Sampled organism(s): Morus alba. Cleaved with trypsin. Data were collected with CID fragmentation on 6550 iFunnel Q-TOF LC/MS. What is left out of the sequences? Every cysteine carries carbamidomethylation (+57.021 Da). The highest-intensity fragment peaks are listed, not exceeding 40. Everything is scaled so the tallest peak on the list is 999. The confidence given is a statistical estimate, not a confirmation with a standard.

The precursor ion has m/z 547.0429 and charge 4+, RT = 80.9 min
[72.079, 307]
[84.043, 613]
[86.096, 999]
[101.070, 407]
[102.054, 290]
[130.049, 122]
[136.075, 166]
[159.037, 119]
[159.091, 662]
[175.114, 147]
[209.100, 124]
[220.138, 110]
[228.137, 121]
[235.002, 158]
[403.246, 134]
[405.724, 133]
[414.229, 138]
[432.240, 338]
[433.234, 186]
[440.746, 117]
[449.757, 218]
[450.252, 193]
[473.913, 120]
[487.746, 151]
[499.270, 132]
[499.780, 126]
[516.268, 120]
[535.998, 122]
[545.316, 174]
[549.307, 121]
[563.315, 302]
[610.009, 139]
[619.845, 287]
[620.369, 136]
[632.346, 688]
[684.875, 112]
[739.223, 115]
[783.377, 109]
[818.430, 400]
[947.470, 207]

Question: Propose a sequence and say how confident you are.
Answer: AHAVHPITAVQLEWSLWAR, fairly high

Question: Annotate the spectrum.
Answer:
432.240  y(3) +WAR
545.316  y(4) +L
632.346  y(5) +S
818.430  y(6) +W
947.470  y(7) +E
209.100  b(2) +AH
516.268  b(5) +AVH
414.229  b(8) 2+ +PIT
563.315  b(11) 2+ +AVQ
619.845  b(12) 2+ +L
440.746  b(9)-H2O 2+
72.079  immonium V
86.096  immonium L/I
101.070  immonium Q
102.054  immonium E
159.091  immonium W

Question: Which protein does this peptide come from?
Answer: NADP-dependent oxidoreductase domain-containing protein (L484_022319, W9QJ44, Morus notabilis), residues 171 to 189.

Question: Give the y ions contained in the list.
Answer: y3, y4, y5, y6 and y7.

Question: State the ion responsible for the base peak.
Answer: Ion: immonium L/I. m/z: 86.096. Corresponds to the immonium ion of leucine or isoleucine.

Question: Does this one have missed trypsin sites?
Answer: None were missed.